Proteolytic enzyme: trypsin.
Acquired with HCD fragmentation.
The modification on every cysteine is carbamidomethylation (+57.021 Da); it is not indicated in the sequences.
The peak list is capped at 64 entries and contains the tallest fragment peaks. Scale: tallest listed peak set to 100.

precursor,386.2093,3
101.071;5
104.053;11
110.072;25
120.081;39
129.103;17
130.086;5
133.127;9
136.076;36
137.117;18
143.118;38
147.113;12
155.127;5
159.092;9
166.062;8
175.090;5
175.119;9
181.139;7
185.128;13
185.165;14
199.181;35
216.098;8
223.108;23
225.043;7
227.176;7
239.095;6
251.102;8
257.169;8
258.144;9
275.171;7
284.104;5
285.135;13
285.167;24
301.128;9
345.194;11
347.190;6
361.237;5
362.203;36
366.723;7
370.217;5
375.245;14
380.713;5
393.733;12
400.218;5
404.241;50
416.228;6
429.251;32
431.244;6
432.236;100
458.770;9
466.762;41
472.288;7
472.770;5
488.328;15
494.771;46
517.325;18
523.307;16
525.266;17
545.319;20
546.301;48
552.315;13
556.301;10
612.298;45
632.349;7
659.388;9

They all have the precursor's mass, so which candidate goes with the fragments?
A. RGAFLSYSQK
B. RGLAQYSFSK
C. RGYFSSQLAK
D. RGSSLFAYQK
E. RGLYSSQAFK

A; RGAFLSYSQK. Ion matches (b and y): 9 for A, 2 for B, 1 for C, 2 for D and 1 for E.

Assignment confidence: 99%
Fragment assignments: y1 +K = 147.113, y2 +Q = 275.171, y3 +S = 362.203, y4 +Y = 525.266, y5 +S = 612.298, b3 +RGA = 285.167, b4 +F = 432.236, b5 +L = 545.319, b6 +S = 632.349, y1-H2O = 129.103, y1-NH3 = 130.086, y2-NH3 = 258.144, a3 = 257.169, a4 = 404.241, a5 = 517.325, imm Q = 101.071, imm F = 120.081, imm Y = 136.076